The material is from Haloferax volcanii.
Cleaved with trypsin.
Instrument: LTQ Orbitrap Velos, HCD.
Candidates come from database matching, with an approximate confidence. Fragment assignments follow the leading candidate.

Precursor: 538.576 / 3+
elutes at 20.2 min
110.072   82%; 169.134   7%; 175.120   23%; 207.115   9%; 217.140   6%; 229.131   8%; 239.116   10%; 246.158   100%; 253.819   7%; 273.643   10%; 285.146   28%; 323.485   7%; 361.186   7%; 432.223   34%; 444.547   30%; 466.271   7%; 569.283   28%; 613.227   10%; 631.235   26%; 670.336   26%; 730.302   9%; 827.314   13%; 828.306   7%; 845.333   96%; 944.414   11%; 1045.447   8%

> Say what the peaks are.
175.120 y1
246.158 y2
361.186 y3
432.223 y4
569.283 y5
285.146 y5^2
670.336 y6
631.235 b5
730.302 b6
845.333 b7
1045.447 b9
229.131 y2-NH3
613.227 b5-H2O
827.314 b7-H2O
828.306 b7-NH3
239.116 int. TH
110.072 imm H

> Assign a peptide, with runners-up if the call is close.
EDRDDVDVTHADAR (confidence 99%)